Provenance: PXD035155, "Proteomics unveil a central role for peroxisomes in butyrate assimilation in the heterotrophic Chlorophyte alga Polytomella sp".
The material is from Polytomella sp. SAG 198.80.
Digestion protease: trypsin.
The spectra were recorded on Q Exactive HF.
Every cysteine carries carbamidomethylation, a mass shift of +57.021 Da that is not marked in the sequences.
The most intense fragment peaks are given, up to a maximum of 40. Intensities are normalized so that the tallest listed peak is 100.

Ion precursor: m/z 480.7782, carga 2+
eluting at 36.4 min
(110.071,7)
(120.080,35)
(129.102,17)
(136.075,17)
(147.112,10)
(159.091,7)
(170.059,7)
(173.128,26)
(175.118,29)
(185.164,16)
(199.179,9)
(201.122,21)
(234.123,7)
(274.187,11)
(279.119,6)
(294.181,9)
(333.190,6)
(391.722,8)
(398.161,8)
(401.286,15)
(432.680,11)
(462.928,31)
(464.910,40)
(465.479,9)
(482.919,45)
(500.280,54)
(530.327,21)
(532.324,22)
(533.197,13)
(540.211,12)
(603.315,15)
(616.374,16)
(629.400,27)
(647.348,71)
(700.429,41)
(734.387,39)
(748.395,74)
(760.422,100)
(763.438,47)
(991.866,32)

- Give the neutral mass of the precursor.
  (m/z − 1.00728) × 2 = 959.542 Da.

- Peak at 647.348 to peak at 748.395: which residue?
  The match is threonine (T): gap 101.047, residue mass 101.048.

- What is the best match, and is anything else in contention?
  VLTDLLMR
Reliability: probable
Also possible: none found

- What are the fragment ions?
  175.118 (y1) | 532.324 (y4) | 647.348 (y5) | 748.395 (y6) | 185.164 (a2)

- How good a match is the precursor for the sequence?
  The m/z calculates to 480.7810, so the error is -5.8 ppm.